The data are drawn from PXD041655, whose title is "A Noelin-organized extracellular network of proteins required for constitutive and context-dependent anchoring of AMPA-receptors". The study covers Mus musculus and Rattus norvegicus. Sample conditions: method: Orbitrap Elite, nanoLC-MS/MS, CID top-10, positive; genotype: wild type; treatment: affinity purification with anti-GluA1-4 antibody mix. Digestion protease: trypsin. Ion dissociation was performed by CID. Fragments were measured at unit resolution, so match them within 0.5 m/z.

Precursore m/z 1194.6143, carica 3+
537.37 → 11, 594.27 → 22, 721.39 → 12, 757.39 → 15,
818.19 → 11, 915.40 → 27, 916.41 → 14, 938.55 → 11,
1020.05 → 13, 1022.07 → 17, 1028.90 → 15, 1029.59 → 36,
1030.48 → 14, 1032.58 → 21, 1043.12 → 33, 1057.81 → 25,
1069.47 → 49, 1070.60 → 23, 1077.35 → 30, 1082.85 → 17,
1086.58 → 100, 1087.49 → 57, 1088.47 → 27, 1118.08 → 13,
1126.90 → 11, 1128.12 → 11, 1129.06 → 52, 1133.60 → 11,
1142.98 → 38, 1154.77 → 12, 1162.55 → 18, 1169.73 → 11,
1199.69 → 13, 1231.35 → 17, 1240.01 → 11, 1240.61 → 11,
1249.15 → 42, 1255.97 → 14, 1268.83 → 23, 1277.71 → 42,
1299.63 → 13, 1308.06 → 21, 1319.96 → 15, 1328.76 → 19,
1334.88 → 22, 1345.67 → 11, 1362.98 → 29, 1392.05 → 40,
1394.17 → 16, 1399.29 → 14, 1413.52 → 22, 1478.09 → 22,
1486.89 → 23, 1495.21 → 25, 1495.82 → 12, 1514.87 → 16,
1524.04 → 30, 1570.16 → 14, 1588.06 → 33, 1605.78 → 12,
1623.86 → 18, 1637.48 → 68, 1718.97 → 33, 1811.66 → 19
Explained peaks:
537.37: y4
594.27: y5
757.39: y6
915.40: y8
916.41: y8 isotope
1028.90: b19++
1029.59: y9
1030.48: y9 isotope
1086.58: y10
1087.49: y10 isotope
1133.60: b21-H2O++
1142.98: b21++
1249.15: b23++
1319.96: y24++
1328.76: b12
1362.98: b26++
1413.52: b27++
1495.21: b28++
Proposed peptides:
- SLDEIDLSALRDPAGIFELVELVGNGTYGQVYK | fairly high
Calculated monoisotopic mass: 3580.8301 Da
Explained intensity: 34%
Bonds covered: 11 of 32
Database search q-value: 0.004
Measured neutral mass: 3580.821 Da
Order taken from the database: S1-A9, L10-D12, P13-L19, V20-E21, L22-V23, Q30-K33